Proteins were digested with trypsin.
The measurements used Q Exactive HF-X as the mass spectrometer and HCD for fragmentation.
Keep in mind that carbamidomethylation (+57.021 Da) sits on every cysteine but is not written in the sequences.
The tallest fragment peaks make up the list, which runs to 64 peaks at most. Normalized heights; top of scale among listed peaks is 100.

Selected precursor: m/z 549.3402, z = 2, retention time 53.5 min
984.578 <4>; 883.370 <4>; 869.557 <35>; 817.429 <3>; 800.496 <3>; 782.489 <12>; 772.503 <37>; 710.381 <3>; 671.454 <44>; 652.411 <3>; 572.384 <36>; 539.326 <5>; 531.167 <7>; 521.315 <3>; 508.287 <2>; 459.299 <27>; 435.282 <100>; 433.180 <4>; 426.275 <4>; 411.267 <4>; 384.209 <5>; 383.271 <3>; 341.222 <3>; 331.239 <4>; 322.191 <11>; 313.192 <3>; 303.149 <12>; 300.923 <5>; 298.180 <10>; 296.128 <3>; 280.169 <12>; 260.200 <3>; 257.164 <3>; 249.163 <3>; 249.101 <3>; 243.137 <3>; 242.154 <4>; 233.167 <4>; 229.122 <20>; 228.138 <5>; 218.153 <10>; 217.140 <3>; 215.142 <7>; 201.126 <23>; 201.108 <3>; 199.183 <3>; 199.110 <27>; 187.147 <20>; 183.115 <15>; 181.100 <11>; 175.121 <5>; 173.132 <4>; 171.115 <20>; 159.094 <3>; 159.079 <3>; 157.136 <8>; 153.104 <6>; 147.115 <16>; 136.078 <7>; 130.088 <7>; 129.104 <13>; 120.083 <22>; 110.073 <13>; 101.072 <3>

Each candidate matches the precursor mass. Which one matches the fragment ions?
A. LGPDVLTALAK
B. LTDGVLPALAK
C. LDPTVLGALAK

Option: C; peptide: LDPTVLGALAK. The counts of b and y ions that match are 5 for A, 5 for B and 11 for C.

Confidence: 99%
Assigned peaks: y9^2 435.282, y7 671.454, y8 772.503, y6 572.384, y9 869.557, int(PT) 199.110, y5 459.299, a2 201.126, b2 229.122, int(LG) 171.115, y1 147.115, y1-H2O 129.104, int(PT-H2O) 181.100, a3 298.180, y2 218.153, y1-NH3 130.088, int(PTVLGA) 539.326, y9-H2O^2 426.275, y10 984.578, y3 331.239, int(PTVL) 411.267, int(LGA) 242.154, int(GALA) 313.192, int(VLGA) 341.222, b5-H2O 508.287